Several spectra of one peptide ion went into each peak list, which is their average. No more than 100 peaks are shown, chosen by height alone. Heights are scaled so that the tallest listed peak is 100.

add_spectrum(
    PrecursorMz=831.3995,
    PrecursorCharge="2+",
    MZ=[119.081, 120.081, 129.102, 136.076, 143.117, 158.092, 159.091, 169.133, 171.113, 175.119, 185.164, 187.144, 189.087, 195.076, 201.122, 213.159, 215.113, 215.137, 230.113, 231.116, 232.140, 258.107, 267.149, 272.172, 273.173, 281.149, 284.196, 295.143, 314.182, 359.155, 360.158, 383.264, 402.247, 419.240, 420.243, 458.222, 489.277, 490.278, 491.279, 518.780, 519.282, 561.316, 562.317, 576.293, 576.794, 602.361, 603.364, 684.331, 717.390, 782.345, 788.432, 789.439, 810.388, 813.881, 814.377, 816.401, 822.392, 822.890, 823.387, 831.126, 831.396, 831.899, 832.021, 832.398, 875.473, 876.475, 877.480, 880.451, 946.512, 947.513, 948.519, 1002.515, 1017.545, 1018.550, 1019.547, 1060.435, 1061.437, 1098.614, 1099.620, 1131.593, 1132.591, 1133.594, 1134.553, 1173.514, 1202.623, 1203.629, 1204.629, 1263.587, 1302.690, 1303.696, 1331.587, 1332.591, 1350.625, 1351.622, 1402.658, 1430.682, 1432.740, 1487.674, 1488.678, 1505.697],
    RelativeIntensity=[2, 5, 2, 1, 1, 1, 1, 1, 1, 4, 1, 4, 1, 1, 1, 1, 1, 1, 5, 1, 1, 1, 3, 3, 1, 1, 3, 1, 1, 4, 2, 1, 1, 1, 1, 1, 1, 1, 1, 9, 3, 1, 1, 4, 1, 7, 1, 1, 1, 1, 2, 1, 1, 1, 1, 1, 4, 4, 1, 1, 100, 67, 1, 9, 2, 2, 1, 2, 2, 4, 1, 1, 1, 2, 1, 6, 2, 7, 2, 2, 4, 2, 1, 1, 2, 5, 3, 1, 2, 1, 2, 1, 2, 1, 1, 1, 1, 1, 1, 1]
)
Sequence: FFSEDRYDLSAVGR [near certain]
PTMs: none
Elemental formula: C74H108N20O24
Monoisotopic mass: 1660.7845 Da
Protein: DNA-directed RNA polymerase subunit beta (rpoB, P0A8V2)
Position in protein: 389-402
Order taken from the database: S3-E4
Peak identities:
immonium F 120.081
immonium Y 136.076
internal AV-CO 143.117
y1-NH3 158.092
internal AV 171.113
y1 175.119
internal LS 201.122
y2-NH3 215.113
y2 232.140
a2 267.149
b2 295.143
y3-NH3 314.182
y4 402.247
y5 489.277
y9++ 518.780
y9++ isotope 519.282
y10++ 576.293
y10++ isotope 576.794
y6 602.361
y6 isotope 603.364
y12++ 684.331
y7 717.390
b6 782.345
precursor-H2O++ 822.392
precursor-NH3++ 822.890
precursor-NH3++ isotope 823.387
precursor++ 831.396
precursor++ isotope 831.899
precursor++ 2nd isotope 832.398
y8 880.451
y9-H2O 1018.550
y9-H2O isotope 1019.547
b8 1060.435
b8 isotope 1061.437
y10-NH3 1134.553
b9 1173.514
y11-NH3 1263.587
b11 1331.587
b11 isotope 1332.591
y12-NH3 1350.625
y12-NH3 isotope 1351.622
b13 1487.674
b13 isotope 1488.678

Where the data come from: The sample analysed here came from Escherichia coli. Fragmentation | HCD.